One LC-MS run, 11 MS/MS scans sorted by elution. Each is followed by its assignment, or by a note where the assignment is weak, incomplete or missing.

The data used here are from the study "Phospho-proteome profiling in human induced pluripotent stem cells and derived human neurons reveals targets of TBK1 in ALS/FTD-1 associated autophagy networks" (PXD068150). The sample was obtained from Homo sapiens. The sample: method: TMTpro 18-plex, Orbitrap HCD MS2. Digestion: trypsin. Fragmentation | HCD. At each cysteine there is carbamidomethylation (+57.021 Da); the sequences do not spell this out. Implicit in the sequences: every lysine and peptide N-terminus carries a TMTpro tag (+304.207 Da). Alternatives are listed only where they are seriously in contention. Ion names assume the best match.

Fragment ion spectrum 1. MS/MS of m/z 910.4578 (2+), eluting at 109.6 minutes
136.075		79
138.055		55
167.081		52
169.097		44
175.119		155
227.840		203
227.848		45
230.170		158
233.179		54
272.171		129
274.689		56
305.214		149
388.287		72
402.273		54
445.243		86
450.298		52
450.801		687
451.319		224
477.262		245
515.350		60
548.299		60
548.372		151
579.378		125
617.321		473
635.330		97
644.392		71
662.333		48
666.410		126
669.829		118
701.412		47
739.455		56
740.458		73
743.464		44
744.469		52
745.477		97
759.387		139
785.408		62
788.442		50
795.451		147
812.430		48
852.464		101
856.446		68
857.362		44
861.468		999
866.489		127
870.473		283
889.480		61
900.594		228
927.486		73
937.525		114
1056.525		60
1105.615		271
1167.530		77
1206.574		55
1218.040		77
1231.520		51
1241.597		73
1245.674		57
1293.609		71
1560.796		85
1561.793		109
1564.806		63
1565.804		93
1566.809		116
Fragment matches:
451.319 y1 +K
579.378 y3 +GA
666.410 y4 +S
795.451 y5 +E
866.489 y6 +A
937.525 y7 +A
1105.615 y9 +PA
477.262 b2 +GD
548.299 b3 +A
1245.674 y11-H3PO4
617.321 b4-H3PO4
785.408 b6-H3PO4
856.446 b7-H3PO4
927.486 b8-H3PO4
1056.525 b9-H3PO4
861.468 precursor-H3PO4++
305.214 whole tag
Sequences that fit:
1) GDAS[Phospho]PAAAESGAK (almost certain, 99%)
Mods: phosphorylation on S4
Precursor mass error: +0.0 ppm
Explained intensity: 42%
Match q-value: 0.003
Stretches of unproven order: G1-D2, P5-A6, G11-A12

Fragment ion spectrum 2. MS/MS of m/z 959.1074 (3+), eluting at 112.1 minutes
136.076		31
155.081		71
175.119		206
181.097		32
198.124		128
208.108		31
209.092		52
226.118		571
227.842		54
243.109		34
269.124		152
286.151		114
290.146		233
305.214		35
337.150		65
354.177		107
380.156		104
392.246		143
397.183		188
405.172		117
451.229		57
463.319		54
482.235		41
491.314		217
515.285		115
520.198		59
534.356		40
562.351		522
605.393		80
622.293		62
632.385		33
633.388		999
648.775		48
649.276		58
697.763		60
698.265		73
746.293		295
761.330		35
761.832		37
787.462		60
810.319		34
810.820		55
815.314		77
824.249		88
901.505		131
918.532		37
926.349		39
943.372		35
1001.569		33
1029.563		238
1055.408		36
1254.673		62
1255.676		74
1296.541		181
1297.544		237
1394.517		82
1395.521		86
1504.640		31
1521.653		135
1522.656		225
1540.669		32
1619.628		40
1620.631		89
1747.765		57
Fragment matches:
175.119 y1 +R
290.146 y2 +D
405.172 y3 +D
520.198 y4 +D
746.293 y6 +PE
1394.517 y11
697.763 y11++
1619.628 y13 +PQ
810.319 y13++
392.246 b1 +S
491.314 b2 +V
562.351 b3 +A
633.388 b4 +A
787.462 b6 +PG
901.505 b7 +N
1029.563 b8 +Q
1254.673 b10 +PQ
815.314 y7-H3PO4
943.372 y8-H3PO4
1296.541 y11-H3PO4
648.775 y11-H3PO4++
1521.653 y13-H3PO4
761.330 y13-H3PO4++
463.319 a2
534.356 a3
605.393 a4
1001.569 a8
155.081 int. PG
198.124 int. QP-CO
226.118 int. QP
243.109 int. NQ
269.124 int. PGN
354.177 int. QPQ
397.183 int. PGNQ
451.229 int. QPQP
482.235 int. QPQQ
622.293 int. PGNQPQ
305.214 whole tag
649.276 y11-H3PO4++ isotope
698.265 y11++ isotope
761.832 y13-H3PO4++ isotope
810.820 y13++ isotope
1255.676 b10 isotope
1297.544 y11-H3PO4 isotope
1395.521 y11 isotope
1522.656 y13-H3PO4 isotope
1620.631 y13 isotope
Sequences that fit:
1) SVAAPGNQPQPQPQQQS[Phospho]PEDDDR via the M+2 peak (almost certain, 99%)
Mods: phosphorylation on S17
Explained intensity: 87%
Stretches of unproven order: P5-G6, P9-Q10, P11-Q12, P13-S17, P18-E19

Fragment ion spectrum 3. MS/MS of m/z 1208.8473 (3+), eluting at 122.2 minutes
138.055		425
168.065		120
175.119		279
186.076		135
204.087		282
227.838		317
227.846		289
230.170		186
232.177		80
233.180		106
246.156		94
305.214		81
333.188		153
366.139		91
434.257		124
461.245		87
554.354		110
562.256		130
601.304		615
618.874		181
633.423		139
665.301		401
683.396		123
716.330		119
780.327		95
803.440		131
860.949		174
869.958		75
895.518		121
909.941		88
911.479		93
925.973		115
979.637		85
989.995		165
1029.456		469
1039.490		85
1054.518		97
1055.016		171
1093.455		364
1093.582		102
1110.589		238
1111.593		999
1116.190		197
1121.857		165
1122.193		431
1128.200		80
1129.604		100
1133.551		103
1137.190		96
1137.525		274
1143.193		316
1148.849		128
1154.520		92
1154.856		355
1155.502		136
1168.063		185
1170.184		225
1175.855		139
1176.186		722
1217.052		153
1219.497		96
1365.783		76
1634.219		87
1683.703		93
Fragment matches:
175.119 y1 +R
246.156 y2 +A
333.188 y3 +S
461.245 y4 +Q
665.301 y6 +GM[Oxidation]
780.327 y7 +D
1093.455 y10 +PSE
434.257 b1 +E
979.637 b3 +KL
554.354 b4++ +Q
618.874 b5++ +E
1365.783 b6 +E
683.396 b6++
909.941 b11++
601.304 y6-CH4SO
716.330 y7-CH4SO
1029.456 y10-CH4SO
1219.497 y12-H3PO4
803.440 b10-H3PO4++
860.949 b11-H3PO4++
989.995 b13-H3PO4++
1054.518 b14-H3PO4++
1133.551 b16-H3PO4++
1217.052 b17-H3PO4++
1175.855 precursor-H3PO4+++
305.214 whole tag
1055.016 b14-H3PO4++ isotope
1176.186 precursor-H3PO4+++ isotope
Sequences that fit:
1) EKLQEEGGGS[Phospho]DEEETGS[Phospho]PSEDGM[Oxidation]QSAR via the M+1 peak (almost certain, 98%)
Mods: phosphorylation on S10, phosphorylation on S17 and oxidation on M23
Explained intensity: 44%
Stretches of unproven order: K2-L3, G7-D11, E12-S17, P18-E20, G22-M23

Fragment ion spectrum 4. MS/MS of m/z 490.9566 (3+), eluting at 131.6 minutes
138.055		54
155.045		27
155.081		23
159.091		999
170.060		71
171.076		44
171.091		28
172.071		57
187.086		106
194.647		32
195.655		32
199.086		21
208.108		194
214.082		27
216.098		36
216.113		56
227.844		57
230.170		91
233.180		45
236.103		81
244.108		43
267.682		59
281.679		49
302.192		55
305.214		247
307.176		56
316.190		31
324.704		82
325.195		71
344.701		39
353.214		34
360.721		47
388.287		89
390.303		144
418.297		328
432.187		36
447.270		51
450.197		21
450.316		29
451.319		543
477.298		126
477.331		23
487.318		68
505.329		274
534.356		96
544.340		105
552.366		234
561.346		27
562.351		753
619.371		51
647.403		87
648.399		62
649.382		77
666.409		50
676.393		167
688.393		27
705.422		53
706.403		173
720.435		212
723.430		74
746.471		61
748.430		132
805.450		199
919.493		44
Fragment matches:
451.319 y1 +K
552.366 y2 +T
666.409 y3 +N
723.430 y4 +G
418.297 b1 +I
505.329 b2 +S
562.351 b3 +G
748.430 b4 +W
805.450 b5 +G
919.493 b6 +N
267.682 y2-H2O++
648.399 y3-H2O
649.382 y3-NH3
324.704 y3-H2O++
325.195 y3-NH3++
705.422 y4-H2O
706.403 y4-NH3
353.214 y4-H2O++
487.318 b2-H2O
544.340 b3-H2O
390.303 a1
477.331 a2
534.356 a3
720.435 a4
172.071 int. GN
216.098 int. NT
216.113 int. GW-CO
244.108 int. GW
159.091 imm(W)
305.214 whole tag
Sequences that fit:
1) ISGWGNTK (almost certain, 99%)
Mods: only the fixed ones
Precursor mass error: -0.5 ppm
Explained intensity: 73%
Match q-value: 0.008
Stretches of unproven order: none

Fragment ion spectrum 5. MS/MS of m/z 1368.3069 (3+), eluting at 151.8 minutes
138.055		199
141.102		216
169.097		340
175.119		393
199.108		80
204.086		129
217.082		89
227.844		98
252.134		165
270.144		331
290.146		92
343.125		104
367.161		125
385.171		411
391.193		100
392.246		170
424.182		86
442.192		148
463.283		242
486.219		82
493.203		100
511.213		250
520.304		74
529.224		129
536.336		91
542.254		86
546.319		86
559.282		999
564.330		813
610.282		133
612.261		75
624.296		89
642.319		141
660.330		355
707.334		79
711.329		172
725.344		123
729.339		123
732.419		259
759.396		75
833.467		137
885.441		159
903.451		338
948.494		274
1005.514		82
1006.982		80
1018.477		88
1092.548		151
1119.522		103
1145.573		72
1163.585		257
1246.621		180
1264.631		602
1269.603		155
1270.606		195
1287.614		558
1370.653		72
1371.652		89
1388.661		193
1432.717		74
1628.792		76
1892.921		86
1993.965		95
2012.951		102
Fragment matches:
175.119 y1 +R
290.146 y2 +D
391.193 y3 +T
559.282 y5 +PA
660.330 y6 +T
759.396 y7 +V
903.451 y9 +GS
1018.477 y10 +D
1119.522 y11 +T
1287.614 y13 +PA
1388.661 y14 +T
392.246 b1 +S
463.283 b2 +A
564.330 b3 +T
732.419 b5 +PA
833.467 b6 +T
948.494 b7 +D
1005.514 b8 +G
1092.548 b9 +S
1163.585 b10 +A
1264.631 b11 +T
1432.717 b13 +PA
542.254 y5-NH3
642.319 y6-H2O
885.441 y9-H2O
1269.603 y13-H2O
1370.653 y14-H2O
2012.951 y21-NH3
546.319 b3-H2O
1145.573 b10-H2O
1246.621 b11-H2O
536.336 a3
141.102 int. PA-CO
169.097 int. PA
199.108 int. TP
217.082 int. TD
252.134 int. ATP-H2O
270.144 int. ATP
385.171 int. PATD
442.192 int. PATDG
529.224 int. PATDGS
1270.606 y13-H2O isotope
1371.652 y14-H2O isotope
Sequences that fit:
1) SATPATDGSATPATDGSVT[Phospho]PATDGSITPATDGSVTPATDR via the M+1 peak (about even, 50%)
2) SATPATDGSATPATDGS[Phospho]VTPATDGSITPATDGSVTPATDR via the M+1 peak (less likely, 25%)
3) SATPATDGSATPAT[Phospho]DGSVTPATDGSITPATDGSVTPATDR via the M+1 peak (less likely, 10%)
4) SATPATDGSATPATDGSVTPAT[Phospho]DGSITPATDGSVTPATDR via the M+1 peak (less likely, 5%)
These differ only in where the modification sits.

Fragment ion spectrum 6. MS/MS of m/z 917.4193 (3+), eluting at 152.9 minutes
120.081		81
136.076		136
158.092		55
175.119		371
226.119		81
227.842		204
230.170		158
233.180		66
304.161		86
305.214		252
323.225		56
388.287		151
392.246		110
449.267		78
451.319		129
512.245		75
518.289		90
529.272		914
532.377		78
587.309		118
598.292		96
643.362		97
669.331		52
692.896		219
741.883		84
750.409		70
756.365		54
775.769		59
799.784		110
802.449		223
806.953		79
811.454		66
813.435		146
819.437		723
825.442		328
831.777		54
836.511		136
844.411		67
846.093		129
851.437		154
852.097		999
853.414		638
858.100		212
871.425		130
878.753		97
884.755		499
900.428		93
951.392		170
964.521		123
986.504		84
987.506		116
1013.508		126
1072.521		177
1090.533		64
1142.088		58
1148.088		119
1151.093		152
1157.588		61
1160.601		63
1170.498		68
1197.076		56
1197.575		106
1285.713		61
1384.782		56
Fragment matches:
175.119 y1 +R
304.161 y2 +E
529.272 y4 +PQ
951.392 y8
741.883 y10++ +VK
392.246 b1 +S
449.267 b2 +G
900.428 b10++
158.092 y1-NH3
512.245 y4-NH3
598.292 y5-H3PO4
669.331 y6-H3PO4
756.365 y7-H3PO4
853.414 y8-H3PO4
1285.713 y9-H3PO4
643.362 y9-H3PO4++
1384.782 y10-H3PO4
692.896 y10-H3PO4++
750.409 y11-H3PO4++
806.953 y12-H3PO4++
518.289 b3-H3PO4
1170.498 b8-H3PO4
851.437 b10-H3PO4++
884.755 precursor-H3PO4+++
226.119 int. PQ
532.377 int. VK
305.214 whole tag
Sequences that fit:
1) SGS[Phospho]S[Phospho]QELDVKPSAS[Phospho]PQER (almost certain, 99%)
Mods: phosphorylation on S3, phosphorylation on S4 and phosphorylation on S14
Precursor mass error: +3.7 ppm
Explained intensity: 44%
Stretches of unproven order: S3-D8, V9-K10, P11-S14, P15-Q16

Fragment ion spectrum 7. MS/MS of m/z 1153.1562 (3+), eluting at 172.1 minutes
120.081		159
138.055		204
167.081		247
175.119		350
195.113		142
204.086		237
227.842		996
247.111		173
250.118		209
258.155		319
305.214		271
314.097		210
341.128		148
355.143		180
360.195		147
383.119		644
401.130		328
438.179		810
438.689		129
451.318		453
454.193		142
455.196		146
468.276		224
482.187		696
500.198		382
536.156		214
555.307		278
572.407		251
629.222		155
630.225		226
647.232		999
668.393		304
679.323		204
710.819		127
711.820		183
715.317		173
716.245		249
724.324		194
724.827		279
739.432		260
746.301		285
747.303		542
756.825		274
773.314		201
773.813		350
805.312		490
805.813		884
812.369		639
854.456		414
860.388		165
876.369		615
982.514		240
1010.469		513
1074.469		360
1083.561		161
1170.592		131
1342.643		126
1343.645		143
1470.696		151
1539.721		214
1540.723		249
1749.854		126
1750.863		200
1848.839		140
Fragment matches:
175.119 y1 +R
876.369 y7
438.689 y7++
1074.469 y9 +PT
805.312 y13++
468.276 b1 +Y
555.307 b2 +S
668.393 b3 +L
739.432 b4 +A
854.456 b5 +D
982.514 b6 +Q
1083.561 b7 +T
1170.592 b8 +S
1342.643 b10 +GD
1470.696 b11 +Q
258.155 y2-CH4SO
715.317 y6-CH4SO
812.369 y7-CH4SO
1010.469 y9-CH4SO
773.314 y13-CH4SO++
1539.721 b12-H3PO4
1749.854 b14-H3PO4
355.143 int. PPC
536.156 int. PPCT[Phospho]
305.214 whole tag
773.813 y13-CH4SO++ isotope
805.813 y13++ isotope
1343.645 b10 isotope
1540.723 b12-H3PO4 isotope
1750.863 b14-H3PO4 isotope
Sequences that fit:
1) YSLADQTSGDQS[Phospho]PLPPCT[Phospho]PTPPCAEM[Oxidation]R via the M+1 peak (almost certain, 98%)
Mods: phosphorylation on S12, phosphorylation on T18 and oxidation on M26
Explained intensity: 45%
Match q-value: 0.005
Stretches of unproven order: G9-D10, S12-L14, P15-T18, P19-T20, P21-M26

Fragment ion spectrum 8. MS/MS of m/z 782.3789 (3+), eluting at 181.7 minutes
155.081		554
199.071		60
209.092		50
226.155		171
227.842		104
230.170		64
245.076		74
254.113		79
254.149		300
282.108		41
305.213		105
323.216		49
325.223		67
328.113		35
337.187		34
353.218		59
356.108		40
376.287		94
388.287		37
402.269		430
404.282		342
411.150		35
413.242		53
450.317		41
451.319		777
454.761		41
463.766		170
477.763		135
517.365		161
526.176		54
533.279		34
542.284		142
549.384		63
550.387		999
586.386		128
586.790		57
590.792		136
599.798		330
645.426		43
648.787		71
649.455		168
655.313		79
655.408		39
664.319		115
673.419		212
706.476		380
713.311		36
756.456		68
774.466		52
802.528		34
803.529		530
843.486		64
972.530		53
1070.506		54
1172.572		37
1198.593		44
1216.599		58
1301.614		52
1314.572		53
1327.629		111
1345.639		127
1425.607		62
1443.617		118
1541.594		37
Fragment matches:
451.319 y1 +K
550.387 y2 +V
649.455 y3 +V
706.476 y4 +G
803.529 y5 +P
402.269 y5++
404.282 b1 +V
517.365 b2 +L
1541.594 b10
586.386 b3-H3PO4
673.419 b4-H3PO4
774.466 b5-H3PO4
1070.506 b7-H3PO4
1314.572 b9-H3PO4
1443.617 b10-H3PO4
376.287 a1
155.081 int. PG
245.076 int. ED
254.149 int. PGV
353.218 int. PGVV
305.213 whole tag
Sequences that fit:
1) VLS[Phospho]STS[Phospho]EEDEPGVVK via the M+1 peak (more likely than not, 70%)
2) VLSS[Phospho]TS[Phospho]EEDEPGVVK via the M+1 peak (less likely, 20%)
3) VLSST[Phospho]S[Phospho]EEDEPGVVK via the M+1 peak (less likely, 5%)
These differ only in where the modification sits.

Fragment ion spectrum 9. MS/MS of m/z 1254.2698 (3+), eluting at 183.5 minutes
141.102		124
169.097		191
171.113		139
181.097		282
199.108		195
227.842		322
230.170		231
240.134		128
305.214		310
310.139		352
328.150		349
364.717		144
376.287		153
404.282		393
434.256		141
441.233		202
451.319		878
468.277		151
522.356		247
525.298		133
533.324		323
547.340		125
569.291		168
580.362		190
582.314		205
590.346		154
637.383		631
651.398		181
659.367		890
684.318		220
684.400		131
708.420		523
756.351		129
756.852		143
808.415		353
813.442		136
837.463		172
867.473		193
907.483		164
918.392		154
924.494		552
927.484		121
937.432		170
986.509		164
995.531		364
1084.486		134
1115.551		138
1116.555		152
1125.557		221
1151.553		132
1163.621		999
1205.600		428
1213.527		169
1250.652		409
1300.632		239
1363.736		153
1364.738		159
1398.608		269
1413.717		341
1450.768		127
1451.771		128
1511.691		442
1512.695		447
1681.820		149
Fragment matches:
451.319 y1 +K
580.362 y2 +E
637.383 y3 +G
708.420 y4 +A
837.463 y5 +E
924.494 y6 +S
995.531 y7 +A
1163.621 y9 +PA
582.314 y9++
1250.652 y10 +S
1363.736 y11 +L
1450.768 y12 +S
404.282 b1 +V
533.324 b2 +E
590.346 b3 +G
1084.486 b7
1213.527 b8 +E
1398.608 b10 +AN
1511.691 b11 +L
659.367 b4-H3PO4
937.432 b6-H2O
986.509 b7-H3PO4
1115.551 b8-H3PO4
1300.632 b10-H3PO4
1413.717 b11-H3PO4
376.287 a1
141.102 int. PA-CO
169.097 int. PA
171.113 int. PT-CO
181.097 int. PT-H2O
199.108 int. PT
240.134 int. PAA
310.139 int. PTE-H2O
328.150 int. PTE
441.233 int. LPTE
569.291 int. PTELQ
684.318 int. PTELQD
305.214 whole tag
1116.555 b8-H3PO4 isotope
1364.738 y11 isotope
1451.771 y12 isotope
1512.695 b11 isotope
Sequences that fit:
1) VEGS[Phospho]PTEEANLPTELQDNSLSPAASEAGEK via the M+2 peak (highly likely, 85%)
Mods: phosphorylation on S4
Explained intensity: 76%
Stretches of unproven order: S4-E7, A9-N10, P12-N18, P22-A23

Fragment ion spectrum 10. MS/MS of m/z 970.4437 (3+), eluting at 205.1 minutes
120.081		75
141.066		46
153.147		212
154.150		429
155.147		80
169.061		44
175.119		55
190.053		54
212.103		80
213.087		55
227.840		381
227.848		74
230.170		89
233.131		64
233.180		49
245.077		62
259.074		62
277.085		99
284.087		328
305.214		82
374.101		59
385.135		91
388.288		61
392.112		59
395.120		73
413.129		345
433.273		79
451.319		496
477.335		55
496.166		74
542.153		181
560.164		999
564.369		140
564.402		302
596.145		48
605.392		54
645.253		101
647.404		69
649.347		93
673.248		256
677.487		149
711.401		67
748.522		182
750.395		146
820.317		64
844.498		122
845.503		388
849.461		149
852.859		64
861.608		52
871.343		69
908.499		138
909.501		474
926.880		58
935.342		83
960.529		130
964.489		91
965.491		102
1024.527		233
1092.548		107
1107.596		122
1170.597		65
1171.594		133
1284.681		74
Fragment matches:
451.319 y1 +K
564.402 y2 +L
677.487 y3 +I
748.522 y4 +A
861.608 y5 +L
433.273 b1 +Q
649.347 b3 +SE
750.395 b4 +T
849.461 b5 +V
964.489 b6 +D
1092.548 b7 +Q
305.214 whole tag
965.491 b6 isotope
Sequences that fit:
1) QSETVDQN[Deamidated]S[Phospho]DS[Phospho]DEM[Oxidation]LAILK via the M+1 peak (about even, 45%)
2) QSETVDQNS[Phospho]DS[Phospho]DEM[Oxidation]LAILK via the M+2 peak (about even, 45%)
Deamidation and a 13C precursor both add about 1 Da.

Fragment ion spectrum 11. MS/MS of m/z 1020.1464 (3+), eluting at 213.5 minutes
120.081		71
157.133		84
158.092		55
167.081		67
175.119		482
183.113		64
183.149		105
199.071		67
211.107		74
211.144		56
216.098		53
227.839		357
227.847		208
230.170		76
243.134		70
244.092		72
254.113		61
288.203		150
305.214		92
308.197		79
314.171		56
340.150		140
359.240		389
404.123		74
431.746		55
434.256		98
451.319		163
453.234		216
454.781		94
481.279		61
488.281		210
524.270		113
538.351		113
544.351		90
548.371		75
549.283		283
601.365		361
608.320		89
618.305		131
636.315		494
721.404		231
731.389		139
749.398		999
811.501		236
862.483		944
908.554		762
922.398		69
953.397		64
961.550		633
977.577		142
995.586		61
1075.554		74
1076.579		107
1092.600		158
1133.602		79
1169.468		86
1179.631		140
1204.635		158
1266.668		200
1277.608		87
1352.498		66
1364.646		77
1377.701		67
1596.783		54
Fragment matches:
175.119 y1 +R
288.203 y2 +I
359.240 y3 +A
488.281 y4 +E
601.365 y5 +L
811.501 y7 +PI
908.554 y8 +P
454.781 y8++
1075.554 y9 +S[Phospho]
1277.608 y11 +SD
434.256 b1 +E
549.283 b2 +D
636.315 b3 +S
749.398 b4 +I
862.483 b5 +L
961.550 b6 +V
1076.579 b7 +N[Deamidated]
1133.602 b8 +G
1204.635 b9 +A
158.092 y1-NH3
977.577 y9-H3PO4
1092.600 y10-H3PO4
1179.631 y11-H3PO4
1266.668 y12-H3PO4
1596.783 y15-H3PO4
618.305 b3-H2O
731.389 b4-H2O
608.320 a3
721.404 a4
183.149 int. PI-CO
211.144 int. PI
216.098 int. QS
243.134 int. LE
244.092 int. DQ
308.197 int. PPI
314.171 int. LEA
404.123 int. N[Deamidated]GAC
305.214 whole tag
Sequences that fit:
1) EDSILVN[Deamidated]GACSDQSSDS[Phospho]PPILEAIR (highly likely, 90%)
Mods: deamidation on N7 and phosphorylation on S17
Precursor mass error: -0.0 ppm
Explained intensity: 77%
Stretches of unproven order: C10-S14, S15-D16, P19-I20